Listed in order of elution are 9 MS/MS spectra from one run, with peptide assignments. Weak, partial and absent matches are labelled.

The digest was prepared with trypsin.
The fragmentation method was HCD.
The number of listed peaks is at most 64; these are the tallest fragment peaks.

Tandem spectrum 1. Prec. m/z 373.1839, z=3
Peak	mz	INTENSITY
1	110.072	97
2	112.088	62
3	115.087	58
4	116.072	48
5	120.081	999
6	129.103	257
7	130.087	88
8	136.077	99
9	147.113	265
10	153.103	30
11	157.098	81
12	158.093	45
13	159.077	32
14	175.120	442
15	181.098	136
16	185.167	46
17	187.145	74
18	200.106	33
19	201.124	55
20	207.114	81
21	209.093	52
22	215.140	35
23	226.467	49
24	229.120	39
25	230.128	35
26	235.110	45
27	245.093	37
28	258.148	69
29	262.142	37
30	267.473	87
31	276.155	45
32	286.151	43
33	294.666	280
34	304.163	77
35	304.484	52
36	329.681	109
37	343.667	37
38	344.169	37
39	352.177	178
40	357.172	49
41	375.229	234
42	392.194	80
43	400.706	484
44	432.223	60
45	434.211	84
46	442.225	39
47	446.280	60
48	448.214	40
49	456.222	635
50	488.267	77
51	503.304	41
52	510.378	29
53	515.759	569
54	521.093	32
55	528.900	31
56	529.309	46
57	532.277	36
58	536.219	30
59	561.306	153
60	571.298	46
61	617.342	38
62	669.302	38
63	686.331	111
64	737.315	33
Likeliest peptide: SFT[-18.0106]PDRQER [0.90]
Calculated mass: 1116.5312 Da; Order taken from the database: none
Annotation: {"y1": 175.12, "y2": 304.16, "y3": 432.22, "y4++": 294.67, "y5++": 352.18, "y6++": 400.71, "y6+++": 267.47, "y7++": 442.23, "y8++": 515.76, "b2": 235.11, "b6": 686.33, "b6++": 343.67, "y1-NH3": 158.09, "y2-H2O": 286.15, "y4-NH3": 571.30, "y6-NH3++": 392.19, "b6-NH3": 669.30, "a2": 207.11, "int(T[-18.0106]P-CO)": 153.10, "int(T[-18.0106]P)": 181.10, "imm(R-NH3)": 112.09, "imm(F)": 120.08}

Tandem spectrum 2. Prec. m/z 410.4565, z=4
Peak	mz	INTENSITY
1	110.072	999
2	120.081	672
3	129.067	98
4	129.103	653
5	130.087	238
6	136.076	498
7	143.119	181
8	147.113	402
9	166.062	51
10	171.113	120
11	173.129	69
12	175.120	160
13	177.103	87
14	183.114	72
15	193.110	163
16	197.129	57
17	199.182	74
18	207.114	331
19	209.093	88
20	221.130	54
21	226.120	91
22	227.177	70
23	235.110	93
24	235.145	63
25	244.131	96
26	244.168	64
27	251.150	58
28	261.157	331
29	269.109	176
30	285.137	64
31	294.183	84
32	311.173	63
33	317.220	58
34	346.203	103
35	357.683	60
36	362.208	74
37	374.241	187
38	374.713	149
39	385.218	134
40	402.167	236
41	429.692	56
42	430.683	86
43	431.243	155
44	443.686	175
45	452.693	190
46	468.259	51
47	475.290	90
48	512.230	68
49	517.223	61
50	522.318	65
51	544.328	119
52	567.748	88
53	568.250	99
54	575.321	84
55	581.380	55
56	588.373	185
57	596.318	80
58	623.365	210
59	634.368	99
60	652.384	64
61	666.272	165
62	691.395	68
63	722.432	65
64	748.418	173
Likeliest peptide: HMDGS[-18.0106]GVHTFTLINK [0.40] / HMD[-18.0106]GSGVHTFTLINK [0.40] / HMDGSGVHT[-18.0106]FTLINK [0.05] / another sequence or form [0.15]
Too few site-determining ions to place the modification firmly.
Annotation (top candidate): {"y1": 147.11, "y2": 261.16, "y3": 374.24, "y4++": 244.17, "y5": 588.37, "b2": 269.11, "b7": 666.27, "b8++": 402.17, "b9++": 452.69, "y1-H2O": 129.10, "y1-NH3": 130.09, "y2-NH3": 244.13, "b9-H2O++": 443.69, "b10-H2O++": 517.22, "b11-H2O++": 567.75, "int(LI-CO)": 199.18, "int(S[-18.0106]GV)": 226.12, "int(LI)": 227.18, "int(FTL)": 362.21, "int(FTLI)": 475.29, "imm(H)": 110.07, "imm(F)": 120.08, "b11-H2O++ isotope": 568.25}

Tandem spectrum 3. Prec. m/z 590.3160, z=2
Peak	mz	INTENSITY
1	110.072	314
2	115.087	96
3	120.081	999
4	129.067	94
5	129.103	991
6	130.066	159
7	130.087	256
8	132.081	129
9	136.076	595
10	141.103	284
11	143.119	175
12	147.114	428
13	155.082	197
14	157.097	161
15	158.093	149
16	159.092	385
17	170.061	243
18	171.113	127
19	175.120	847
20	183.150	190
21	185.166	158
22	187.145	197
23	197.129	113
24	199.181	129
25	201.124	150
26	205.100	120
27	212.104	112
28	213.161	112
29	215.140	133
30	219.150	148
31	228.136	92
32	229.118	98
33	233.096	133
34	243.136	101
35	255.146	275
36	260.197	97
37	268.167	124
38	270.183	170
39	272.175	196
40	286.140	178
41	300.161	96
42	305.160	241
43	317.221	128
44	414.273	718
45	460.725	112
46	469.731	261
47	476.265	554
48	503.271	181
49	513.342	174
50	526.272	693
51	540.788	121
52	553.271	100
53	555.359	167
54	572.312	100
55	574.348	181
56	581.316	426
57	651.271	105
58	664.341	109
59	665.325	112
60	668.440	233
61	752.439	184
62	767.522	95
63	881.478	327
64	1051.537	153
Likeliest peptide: VGEIVDIVGLK, carrying a calcium ion in place of two protons (+37.947 Da) at an undetermined site [0.90]
Annotation: {"y1": 147.11, "y2": 260.20, "y3": 317.22, "y10++": 540.79, "b2": 157.10, "b3": 286.14, "b6": 651.27, "y1-NH3": 130.09, "y6-H2O": 664.34, "y6-NH3": 665.33, "y9-H2O++": 503.27, "a2": 129.10, "precursor-H2O++": 581.32, "int(IVG)": 270.18}

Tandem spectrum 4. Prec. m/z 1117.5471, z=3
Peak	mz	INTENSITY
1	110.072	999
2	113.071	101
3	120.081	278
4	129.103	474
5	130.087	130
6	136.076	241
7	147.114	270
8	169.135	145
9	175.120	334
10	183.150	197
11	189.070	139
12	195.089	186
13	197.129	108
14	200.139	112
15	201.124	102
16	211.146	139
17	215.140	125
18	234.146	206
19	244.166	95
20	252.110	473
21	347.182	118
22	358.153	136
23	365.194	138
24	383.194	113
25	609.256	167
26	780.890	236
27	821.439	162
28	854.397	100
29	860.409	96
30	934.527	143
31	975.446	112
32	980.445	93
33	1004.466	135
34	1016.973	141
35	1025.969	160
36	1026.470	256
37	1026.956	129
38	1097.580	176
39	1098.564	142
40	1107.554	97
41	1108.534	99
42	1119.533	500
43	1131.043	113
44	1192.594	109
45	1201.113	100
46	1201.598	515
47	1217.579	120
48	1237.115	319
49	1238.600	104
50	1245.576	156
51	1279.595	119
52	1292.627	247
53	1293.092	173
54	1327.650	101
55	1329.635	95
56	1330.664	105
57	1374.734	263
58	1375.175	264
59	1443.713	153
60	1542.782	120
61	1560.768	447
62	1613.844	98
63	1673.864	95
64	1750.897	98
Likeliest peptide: GMVDSLFQAPTGTGTHHAVLQ[+0.9840]SYEYVSQGLR [0.35] / GMVDSLFQAPTGTGTHHAVLQSYEYVSQ[+0.9840]GLR [0.25] / another sequence or form [0.40]
Too few site-determining ions to place the modification firmly.
Annotation (top candidate): {"y1": 175.12, "y10": 1201.60, "y12": 1443.71, "y13": 1542.78, "y14": 1613.84, "y15": 1750.90, "y23++": 1237.12, "b2": 189.07, "y22-H2O++": 1192.59, "y24-NH3++": 1292.63, "b8-H2O": 860.41, "imm(H)": 110.07, "imm(F)": 120.08, "imm(Y)": 136.08}

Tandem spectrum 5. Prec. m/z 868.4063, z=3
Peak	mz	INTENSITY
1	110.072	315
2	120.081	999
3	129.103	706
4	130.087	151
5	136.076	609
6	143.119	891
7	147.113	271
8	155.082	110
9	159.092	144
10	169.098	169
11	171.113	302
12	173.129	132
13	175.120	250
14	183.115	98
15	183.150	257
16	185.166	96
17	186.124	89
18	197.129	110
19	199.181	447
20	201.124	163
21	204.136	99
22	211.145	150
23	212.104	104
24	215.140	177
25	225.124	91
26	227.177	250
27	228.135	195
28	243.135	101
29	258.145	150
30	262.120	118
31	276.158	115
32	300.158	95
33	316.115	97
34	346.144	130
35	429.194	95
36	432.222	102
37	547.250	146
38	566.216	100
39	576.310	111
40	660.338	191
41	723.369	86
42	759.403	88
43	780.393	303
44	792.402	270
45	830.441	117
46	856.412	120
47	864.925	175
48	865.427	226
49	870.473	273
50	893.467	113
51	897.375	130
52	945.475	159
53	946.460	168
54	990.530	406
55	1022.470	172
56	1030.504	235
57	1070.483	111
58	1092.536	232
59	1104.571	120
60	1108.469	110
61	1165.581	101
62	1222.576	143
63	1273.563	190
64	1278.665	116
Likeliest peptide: GLGGSGDPAYPGGPFFNPLGFGKDEK with a sodium ion in place of a proton (+21.982 Da) (unlocalised) [0.90]
Annotation: {"y1": 147.11, "y2": 276.16, "y6": 723.37, "y7": 780.39, "y8": 893.47, "y9": 990.53, "y10": 1104.57, "b2": 171.11, "b3": 228.14, "b7": 566.22, "b10": 897.38, "b13": 1108.47, "y1-H2O": 129.10, "y1-NH3": 130.09, "y2-H2O": 258.15, "a2": 143.12, "int(PGG)": 212.10, "int(GFG)": 262.12, "imm(F)": 120.08, "imm(Y)": 136.08}

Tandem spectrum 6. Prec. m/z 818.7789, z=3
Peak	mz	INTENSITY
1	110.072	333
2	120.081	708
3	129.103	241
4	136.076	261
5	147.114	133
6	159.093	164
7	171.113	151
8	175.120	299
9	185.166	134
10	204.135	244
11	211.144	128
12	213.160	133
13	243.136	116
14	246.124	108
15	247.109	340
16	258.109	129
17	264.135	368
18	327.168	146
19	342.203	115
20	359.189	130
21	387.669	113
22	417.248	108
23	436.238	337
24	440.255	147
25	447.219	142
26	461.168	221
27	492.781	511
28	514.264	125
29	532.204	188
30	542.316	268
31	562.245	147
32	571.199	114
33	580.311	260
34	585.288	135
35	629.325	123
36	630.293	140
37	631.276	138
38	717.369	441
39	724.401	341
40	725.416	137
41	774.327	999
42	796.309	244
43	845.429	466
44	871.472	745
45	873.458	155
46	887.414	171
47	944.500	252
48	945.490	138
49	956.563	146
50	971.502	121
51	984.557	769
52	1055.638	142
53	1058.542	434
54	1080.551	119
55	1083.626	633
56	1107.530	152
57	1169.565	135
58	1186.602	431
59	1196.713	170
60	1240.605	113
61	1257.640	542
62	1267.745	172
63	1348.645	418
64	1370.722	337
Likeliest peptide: LRDEPLFLVLAQNVQHYLER as its M+1 isotope [0.99]
Calculated mass: 2452.3227 Da; Order taken from the database: L1-E4, P5-L6, L18-E19
Annotation: {"y1": 175.12, "y3": 417.25, "y4": 580.31, "y5": 717.37, "y5++": 359.19, "y6": 845.43, "y7": 944.50, "y8": 1058.54, "y9": 1186.60, "y10": 1257.64, "y10++": 629.33, "y11": 1370.72, "b4": 514.26, "b6": 724.40, "b7": 871.47, "b7++": 436.24, "b8": 984.56, "b8++": 492.78, "b9": 1083.63, "b9++": 542.32, "b10": 1196.71, "b11": 1267.75, "y9-NH3": 1169.57, "y9-NH3++": 585.29, "y10-NH3": 1240.61, "a8": 956.56, "int(LV-CO)": 185.17, "int(PL)": 211.14, "int(LV)": 213.16, "int(LE)": 243.14, "imm(H)": 110.07, "imm(F)": 120.08, "imm(Y)": 136.08}

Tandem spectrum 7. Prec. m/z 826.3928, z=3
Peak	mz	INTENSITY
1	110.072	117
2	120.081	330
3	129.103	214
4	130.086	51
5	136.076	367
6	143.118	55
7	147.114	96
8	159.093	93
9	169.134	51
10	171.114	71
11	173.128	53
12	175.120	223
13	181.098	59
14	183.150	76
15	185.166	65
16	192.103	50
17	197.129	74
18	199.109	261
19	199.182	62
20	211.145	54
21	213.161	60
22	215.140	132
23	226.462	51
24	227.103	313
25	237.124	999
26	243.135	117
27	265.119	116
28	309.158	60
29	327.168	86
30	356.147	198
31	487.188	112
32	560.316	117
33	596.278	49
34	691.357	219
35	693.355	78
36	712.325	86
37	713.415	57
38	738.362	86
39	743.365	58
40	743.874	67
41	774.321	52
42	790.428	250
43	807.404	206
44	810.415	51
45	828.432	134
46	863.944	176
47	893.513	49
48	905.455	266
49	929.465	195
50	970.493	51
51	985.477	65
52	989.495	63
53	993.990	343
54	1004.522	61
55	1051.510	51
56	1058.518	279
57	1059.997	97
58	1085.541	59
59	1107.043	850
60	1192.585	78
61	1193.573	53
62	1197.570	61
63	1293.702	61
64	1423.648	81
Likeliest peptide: unidentified

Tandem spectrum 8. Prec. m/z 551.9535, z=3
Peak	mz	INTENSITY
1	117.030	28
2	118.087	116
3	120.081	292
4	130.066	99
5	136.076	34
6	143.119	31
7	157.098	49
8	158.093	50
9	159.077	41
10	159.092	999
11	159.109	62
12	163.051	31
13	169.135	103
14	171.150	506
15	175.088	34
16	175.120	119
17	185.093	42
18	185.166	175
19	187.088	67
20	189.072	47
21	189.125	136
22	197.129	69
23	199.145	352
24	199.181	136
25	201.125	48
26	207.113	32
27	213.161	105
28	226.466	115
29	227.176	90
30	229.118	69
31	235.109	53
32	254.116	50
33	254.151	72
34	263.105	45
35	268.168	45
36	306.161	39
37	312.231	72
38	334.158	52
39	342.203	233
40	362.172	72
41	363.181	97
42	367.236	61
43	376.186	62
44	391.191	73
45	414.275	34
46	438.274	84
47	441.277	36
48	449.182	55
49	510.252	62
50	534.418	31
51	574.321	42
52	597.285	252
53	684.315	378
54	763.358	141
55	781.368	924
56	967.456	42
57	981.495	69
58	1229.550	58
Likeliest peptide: VVLLDFWPSSFGMR [0.99]
Calculated mass: 1652.8385 Da; Termini: one end was not made by the enzyme; Order taken from the database: D5-F6
Annotation: {"y1": 175.12, "y2": 306.16, "y3": 363.18, "y4": 510.25, "y5": 597.29, "y6": 684.32, "y7": 781.37, "y7++": 391.19, "y8": 967.46, "y10": 1229.55, "b2": 199.15, "b3": 312.23, "y1-NH3": 158.09, "y7-H2O": 763.36, "a2": 171.15, "int(PS-CO)": 157.10, "int(PS)": 185.09, "int(VL-CO)": 185.17, "int(GM)": 189.07, "int(LL-CO)": 199.18, "int(LD-CO)": 201.13, "int(SF-CO)": 207.11, "int(VL)": 213.16, "int(LL)": 227.18, "int(LD)": 229.12, "int(SF)": 235.11, "int(DF)": 263.11, "int(FW)": 334.16, "int(LLD)": 342.20, "int(LDF)": 376.19, "int(VLLD)": 441.28, "int(DFW)": 449.18, "imm(F)": 120.08, "imm(W)": 159.09}

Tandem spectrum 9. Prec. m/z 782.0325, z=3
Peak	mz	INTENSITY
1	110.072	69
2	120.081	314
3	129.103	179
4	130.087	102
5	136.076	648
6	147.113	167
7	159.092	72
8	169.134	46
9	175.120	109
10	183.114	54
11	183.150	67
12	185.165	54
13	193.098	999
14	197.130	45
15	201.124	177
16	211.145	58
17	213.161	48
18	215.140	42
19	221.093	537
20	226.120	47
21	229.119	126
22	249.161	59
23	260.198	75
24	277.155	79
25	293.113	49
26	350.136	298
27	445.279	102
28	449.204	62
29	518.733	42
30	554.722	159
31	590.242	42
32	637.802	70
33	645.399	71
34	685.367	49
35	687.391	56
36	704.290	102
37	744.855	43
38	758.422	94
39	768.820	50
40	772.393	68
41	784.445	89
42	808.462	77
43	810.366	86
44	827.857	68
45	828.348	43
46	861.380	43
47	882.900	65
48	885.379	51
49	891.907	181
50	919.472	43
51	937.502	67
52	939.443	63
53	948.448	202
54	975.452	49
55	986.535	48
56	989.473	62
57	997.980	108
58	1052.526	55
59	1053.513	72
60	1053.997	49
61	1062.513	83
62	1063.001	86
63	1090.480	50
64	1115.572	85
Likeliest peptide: GYEVLYMVDAIDEYSIGQLK plus a potassium ion in place of a proton (+37.956 Da), site not determined [0.90]
Annotation: {"y1": 147.11, "y2": 260.20, "y4": 445.28, "y6": 645.40, "y7": 808.46, "y8": 937.50, "y9": 1052.53, "y13++": 744.86, "y14++": 810.37, "y15++": 891.91, "y16++": 948.45, "y17++": 997.98, "y18++": 1062.51, "b2": 221.09, "b3": 350.14, "b4": 449.20, "y1-H2O": 129.10, "y1-NH3": 130.09, "y15-H2O++": 882.90, "y16-H2O++": 939.44, "y17-NH3++": 989.47, "y18-H2O++": 1053.51, "y18-NH3++": 1054.00, "a2": 193.10, "int(SI-H2O)": 183.11, "int(VL-CO)": 185.17, "int(SI)": 201.12, "int(VL)": 213.16, "int(EV)": 229.12, "int(LY-CO)": 249.16, "int(LY)": 277.16, "int(YE)": 293.11, "imm(Y)": 136.08}